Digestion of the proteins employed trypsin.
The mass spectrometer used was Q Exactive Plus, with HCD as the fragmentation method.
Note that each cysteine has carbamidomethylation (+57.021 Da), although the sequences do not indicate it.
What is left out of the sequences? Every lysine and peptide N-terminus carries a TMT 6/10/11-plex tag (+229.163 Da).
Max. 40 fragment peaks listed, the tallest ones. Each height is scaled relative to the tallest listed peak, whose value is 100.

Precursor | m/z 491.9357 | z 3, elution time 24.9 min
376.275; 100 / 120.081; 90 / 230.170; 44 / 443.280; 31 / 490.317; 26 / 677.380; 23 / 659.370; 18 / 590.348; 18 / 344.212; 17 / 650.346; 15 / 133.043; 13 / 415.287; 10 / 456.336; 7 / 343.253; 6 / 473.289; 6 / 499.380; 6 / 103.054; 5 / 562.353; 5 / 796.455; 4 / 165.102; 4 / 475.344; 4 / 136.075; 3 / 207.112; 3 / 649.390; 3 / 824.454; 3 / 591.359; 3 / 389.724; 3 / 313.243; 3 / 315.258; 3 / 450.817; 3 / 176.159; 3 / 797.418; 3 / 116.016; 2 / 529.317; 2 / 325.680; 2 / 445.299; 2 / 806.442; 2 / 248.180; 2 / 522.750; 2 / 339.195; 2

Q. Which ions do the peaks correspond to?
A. y1 +K = 376.275 | y2 +N = 490.317 | y3 +C = 650.346 | y3^2+ = 325.680 | y4 +F = 797.418 | b1 +N = 344.212 | b2 +V = 443.280 | b3 +F = 590.348 | b4 +S = 677.380 | b5 +F = 824.454 | y2-17 = 473.289 | b4-18 = 659.370 | b5-18 = 806.442 | a2 = 415.287 | a3 = 562.353 | a5 = 796.455 | immonium F = 120.081 | immonium C(cam) = 133.043 | intact tag = 230.170

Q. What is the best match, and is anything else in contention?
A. NVFSFCNK (99%)

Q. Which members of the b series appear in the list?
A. b1, b2, b3, b4 and b5.

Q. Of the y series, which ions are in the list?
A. y1, y2, y3 and y4.

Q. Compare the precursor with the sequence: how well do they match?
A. The theoretical m/z is 491.9357, which gives an error of +0.1 ppm.

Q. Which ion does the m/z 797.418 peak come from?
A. m/z 797.418 = y4; the last 4 residues (FCNK), charge 1+.